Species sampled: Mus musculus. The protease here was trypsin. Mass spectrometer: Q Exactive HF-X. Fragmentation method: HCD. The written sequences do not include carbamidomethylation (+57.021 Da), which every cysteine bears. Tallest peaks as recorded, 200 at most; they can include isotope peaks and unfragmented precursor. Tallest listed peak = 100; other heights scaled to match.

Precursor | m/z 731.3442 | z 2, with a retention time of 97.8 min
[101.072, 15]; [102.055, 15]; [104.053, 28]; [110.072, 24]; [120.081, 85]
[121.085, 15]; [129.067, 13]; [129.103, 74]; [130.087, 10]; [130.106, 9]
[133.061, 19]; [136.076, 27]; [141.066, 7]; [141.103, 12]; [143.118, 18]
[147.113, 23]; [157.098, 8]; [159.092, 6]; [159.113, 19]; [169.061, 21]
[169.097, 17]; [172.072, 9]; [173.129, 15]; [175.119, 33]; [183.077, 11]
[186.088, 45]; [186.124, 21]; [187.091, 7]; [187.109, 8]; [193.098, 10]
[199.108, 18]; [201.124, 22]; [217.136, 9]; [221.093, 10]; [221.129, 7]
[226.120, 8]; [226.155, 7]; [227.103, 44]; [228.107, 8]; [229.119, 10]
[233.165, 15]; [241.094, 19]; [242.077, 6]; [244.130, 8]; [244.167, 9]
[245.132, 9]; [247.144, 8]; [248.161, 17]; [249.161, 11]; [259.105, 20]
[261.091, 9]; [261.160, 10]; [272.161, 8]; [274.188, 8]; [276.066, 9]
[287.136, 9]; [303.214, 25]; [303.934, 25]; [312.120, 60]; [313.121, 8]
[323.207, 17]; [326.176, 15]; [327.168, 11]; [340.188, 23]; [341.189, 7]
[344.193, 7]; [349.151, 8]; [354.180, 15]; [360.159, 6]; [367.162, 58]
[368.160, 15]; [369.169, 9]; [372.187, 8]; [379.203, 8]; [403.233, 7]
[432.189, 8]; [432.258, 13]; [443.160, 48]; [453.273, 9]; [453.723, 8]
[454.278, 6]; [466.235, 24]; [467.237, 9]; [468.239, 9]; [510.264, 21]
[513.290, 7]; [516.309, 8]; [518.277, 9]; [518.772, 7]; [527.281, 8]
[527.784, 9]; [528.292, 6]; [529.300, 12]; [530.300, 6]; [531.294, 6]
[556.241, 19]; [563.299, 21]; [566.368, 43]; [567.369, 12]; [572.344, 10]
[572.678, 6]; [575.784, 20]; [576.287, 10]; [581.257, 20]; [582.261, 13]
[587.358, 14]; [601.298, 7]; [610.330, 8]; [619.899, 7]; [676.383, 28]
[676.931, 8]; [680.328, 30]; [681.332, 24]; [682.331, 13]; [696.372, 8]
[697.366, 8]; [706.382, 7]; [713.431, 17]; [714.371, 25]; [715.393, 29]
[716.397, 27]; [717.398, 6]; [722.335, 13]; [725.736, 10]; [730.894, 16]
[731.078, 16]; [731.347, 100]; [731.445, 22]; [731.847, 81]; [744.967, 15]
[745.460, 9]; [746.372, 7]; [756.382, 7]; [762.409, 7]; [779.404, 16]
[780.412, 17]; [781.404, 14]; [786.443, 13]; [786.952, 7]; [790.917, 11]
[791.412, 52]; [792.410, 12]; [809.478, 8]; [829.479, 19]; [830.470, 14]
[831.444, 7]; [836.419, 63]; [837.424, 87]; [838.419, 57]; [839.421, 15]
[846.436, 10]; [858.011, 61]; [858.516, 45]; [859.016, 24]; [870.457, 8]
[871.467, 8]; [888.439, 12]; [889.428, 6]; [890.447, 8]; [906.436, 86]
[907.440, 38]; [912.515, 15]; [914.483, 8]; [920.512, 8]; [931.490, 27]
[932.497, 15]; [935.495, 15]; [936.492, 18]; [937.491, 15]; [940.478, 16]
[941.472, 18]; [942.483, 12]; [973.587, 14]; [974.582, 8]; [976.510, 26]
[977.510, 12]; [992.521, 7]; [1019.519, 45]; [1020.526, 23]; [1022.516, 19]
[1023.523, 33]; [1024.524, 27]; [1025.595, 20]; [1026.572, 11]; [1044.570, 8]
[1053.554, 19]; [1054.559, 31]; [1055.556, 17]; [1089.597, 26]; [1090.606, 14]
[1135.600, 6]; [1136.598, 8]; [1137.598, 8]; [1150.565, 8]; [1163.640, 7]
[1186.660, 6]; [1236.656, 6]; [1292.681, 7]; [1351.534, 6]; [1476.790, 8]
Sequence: (-17.03)-QAEMLDDLMEKR
ID confidence: probable
Alternative assignments: -
Mods: cyclisation to pyroglutamate on the N-terminus | Elemental formula: C60H100N16O22S2 | Theoretical neutral mass: 1460.6640 Da | Backbone bonds with an ion: 10 of 11 | Protein match: Adenylate kinase 2, mitochondrial (Ak2, Q9WTP6) | Order not shown by the fragments: Q1-A2
Fragment assignments: 101.072: Imm-Q; 102.055: Imm-E; 104.053: Imm-M; 175.119: y1; 183.077: b2; 303.214: y2; 312.120: b3; 313.121: b3 13C; 360.159: int(MLD); 432.258: y3; 443.160: b4; 453.723: y7++; 510.264: y8++; 556.241: b5; 563.299: y4; 575.784: y9++; 576.287: y9++ 13C; 676.383: y5; 722.335: precursor-H2O++; 791.412: y6; 792.410: y6 13C; 906.436: y7; 907.440: y7 13C; 1019.519: y8; 1020.526: y8 13C; 1150.565: y9
Further peaks fit a co-eluting peptide: GQTEGKIPELLSVGVVDSMTK (3+), giving 147.113: y1; 186.088: b2; 248.161: y2; 287.136: b3; 379.203: y3; 466.235: y4; 581.257: y5; 601.298: b6; 680.328: y6; 836.419: y8; 935.495: y9; 940.478: b9; 1022.516: y10; 1053.554: b10; 1135.600: y11